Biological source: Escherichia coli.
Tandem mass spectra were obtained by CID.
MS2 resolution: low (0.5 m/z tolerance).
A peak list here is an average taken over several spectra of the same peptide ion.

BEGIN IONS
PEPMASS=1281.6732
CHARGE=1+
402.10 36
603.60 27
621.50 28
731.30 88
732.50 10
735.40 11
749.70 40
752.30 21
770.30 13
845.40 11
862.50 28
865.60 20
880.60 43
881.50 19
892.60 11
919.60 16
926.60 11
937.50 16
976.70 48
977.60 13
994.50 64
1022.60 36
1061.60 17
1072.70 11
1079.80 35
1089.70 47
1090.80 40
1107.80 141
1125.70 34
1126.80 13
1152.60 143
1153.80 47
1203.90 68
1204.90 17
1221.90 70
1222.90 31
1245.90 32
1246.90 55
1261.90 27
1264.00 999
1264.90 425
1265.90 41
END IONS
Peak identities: 1152.60 is y10 | 1107.80 is b10 | 731.30 is b6-18 | 976.70 is b9-18 | 1089.70 is b10-18 | 1264.00 is parent-18 | 1090.80 is b10-18 13C
Candidate sequences:
  EIIHQQMGGLR, very strong
Modified residues: none; Elemental formula: C54H92N18O16S; Residues whose order the peaks leave open: I2-L10